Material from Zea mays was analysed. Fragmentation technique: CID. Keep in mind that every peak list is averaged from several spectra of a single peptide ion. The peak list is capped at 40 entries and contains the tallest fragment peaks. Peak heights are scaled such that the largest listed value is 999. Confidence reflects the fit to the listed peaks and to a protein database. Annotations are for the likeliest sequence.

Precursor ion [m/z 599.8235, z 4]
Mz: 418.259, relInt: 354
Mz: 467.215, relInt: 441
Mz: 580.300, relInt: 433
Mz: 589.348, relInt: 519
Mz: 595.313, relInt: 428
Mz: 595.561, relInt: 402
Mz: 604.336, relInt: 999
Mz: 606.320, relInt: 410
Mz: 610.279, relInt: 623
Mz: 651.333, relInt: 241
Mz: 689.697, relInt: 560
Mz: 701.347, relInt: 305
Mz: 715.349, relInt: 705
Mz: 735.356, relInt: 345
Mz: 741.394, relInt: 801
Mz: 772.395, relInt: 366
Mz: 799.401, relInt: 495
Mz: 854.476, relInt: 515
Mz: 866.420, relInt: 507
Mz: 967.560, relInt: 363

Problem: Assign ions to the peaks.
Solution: y4 at 418.259, y5 +W at 604.336, y6 +H at 741.394, y7 +L at 854.476, y8 +I at 967.560, y10(2+) +PL at 589.348, y16(3+) at 606.320, y18(3+) +HL at 689.697, b4 at 467.215, b5 +L at 580.300, b6 +A at 651.333, b8 +TN at 866.420, b11(2+) +HTD at 610.279, b13(2+) +PL at 715.349, parent-18(4+) at 595.313, parent-17(4+) at 595.561

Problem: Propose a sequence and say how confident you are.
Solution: TEVHLATNHTDPLILHWSLAK (99%)

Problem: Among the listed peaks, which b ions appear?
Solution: b4, b5, b6, b8, b11 and b13.